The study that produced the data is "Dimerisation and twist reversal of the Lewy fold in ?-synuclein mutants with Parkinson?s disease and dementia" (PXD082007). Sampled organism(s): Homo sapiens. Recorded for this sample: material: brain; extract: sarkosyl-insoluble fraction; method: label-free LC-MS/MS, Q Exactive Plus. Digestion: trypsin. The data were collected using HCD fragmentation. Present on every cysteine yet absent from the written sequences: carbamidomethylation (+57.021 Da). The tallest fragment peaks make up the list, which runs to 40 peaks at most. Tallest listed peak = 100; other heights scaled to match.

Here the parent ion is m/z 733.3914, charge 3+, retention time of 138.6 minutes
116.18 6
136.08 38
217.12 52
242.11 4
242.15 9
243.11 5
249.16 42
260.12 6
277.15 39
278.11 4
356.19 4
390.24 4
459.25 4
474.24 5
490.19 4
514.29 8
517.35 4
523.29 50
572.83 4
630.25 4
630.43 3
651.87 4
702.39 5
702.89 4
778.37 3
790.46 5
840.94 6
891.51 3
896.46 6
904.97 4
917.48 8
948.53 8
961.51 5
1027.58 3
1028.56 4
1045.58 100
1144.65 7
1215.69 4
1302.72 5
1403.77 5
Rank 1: LYIQNYTSAVPGTCLTIRK (99%)
Molecular formula: C98H160N26O29S; Monoisotopic mass: 2197.1565 Da; Mass error: -1.9 ppm; Explained intensity: 83%; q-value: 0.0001; Species: Homo sapiens
Peak labels:
116.18 6 none
136.08 38 immonium Y
217.12 52 none
242.11 4 internal TSA-H2O
242.15 9 internal IQ
243.11 5 internal QN
249.16 42 a2
260.12 6 internal TSA
277.15 39 b2
278.11 4 internal NY
356.19 4 internal IQN
390.24 4 b3
459.25 4 none
474.24 5 none
490.19 4 none
514.29 8 y9-H2O^2
517.35 4 y4
523.29 50 y9^2
572.83 4 y10^2
630.25 4 none
630.43 3 y5
651.87 4 y12^2
702.39 5 y13^2
702.89 4 none
778.37 3 b6-NH3
790.46 5 y6
840.94 6 y15^2
891.51 3 y7
896.46 6 b7
904.97 4 y16^2
917.48 8 none
948.53 8 y8
961.51 5 y17^2
1027.58 3 y9-H2O
1028.56 4 y9-NH3
1045.58 100 y9
1144.65 7 y10
1215.69 4 y11
1302.72 5 y12
1403.77 5 y13